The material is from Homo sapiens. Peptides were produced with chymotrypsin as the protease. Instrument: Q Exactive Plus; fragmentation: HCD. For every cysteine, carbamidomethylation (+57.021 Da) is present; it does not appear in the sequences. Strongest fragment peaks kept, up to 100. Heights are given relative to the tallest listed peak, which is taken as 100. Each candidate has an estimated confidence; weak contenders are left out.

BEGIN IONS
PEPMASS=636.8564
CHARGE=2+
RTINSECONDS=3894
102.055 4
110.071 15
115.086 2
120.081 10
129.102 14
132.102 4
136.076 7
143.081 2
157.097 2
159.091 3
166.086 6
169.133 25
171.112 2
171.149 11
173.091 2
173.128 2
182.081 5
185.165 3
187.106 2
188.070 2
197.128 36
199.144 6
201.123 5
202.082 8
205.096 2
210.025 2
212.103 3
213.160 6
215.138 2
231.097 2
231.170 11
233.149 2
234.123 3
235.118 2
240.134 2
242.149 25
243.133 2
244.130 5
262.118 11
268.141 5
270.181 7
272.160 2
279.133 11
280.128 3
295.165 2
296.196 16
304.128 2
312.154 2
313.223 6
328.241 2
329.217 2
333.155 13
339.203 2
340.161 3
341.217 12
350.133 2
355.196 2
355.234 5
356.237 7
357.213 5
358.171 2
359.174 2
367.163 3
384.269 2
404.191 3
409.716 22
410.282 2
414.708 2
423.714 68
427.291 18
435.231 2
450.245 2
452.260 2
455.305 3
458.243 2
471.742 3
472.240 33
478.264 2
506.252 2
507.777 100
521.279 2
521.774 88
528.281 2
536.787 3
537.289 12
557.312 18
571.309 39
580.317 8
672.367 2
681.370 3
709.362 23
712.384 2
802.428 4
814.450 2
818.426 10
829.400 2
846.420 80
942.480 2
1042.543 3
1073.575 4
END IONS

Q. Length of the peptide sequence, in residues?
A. A total of 11 residues.

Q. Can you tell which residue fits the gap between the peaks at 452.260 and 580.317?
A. The gap amounts to 128.057; the matching residue is glutamine (Q) at residue mass 128.059.

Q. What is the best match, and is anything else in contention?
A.
1. (pyro)-QRAIQEHPVVL (0.99)

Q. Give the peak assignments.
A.
mz,ion
102.055,immonium E
110.071,immonium H
132.102,y1+
169.133,internal PV-CO
171.149,internal VV-CO
197.128,internal PV
199.144,internal VV
213.160,y2-H2O+
231.170,y2+
235.118,internal HP
242.149,internal IQ
268.141,b2+
296.196,internal PVV
414.708,b7-H2O++
423.714,b7++
427.291,y4+
435.231,b4-NH3+
452.260,b4+
472.240,b8++
521.774,b9++
571.309,b10++
580.317,b5+
681.370,a6+
709.362,b6+
818.426,a7+
829.400,b7-NH3+
846.420,b7+
1042.543,b9+

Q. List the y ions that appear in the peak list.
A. y1, y2 and y4.

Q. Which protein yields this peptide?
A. Dihydroxyacetone phosphate acyltransferase (GNPAT, O15228), residues 148 to 158.

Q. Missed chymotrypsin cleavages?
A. None were missed.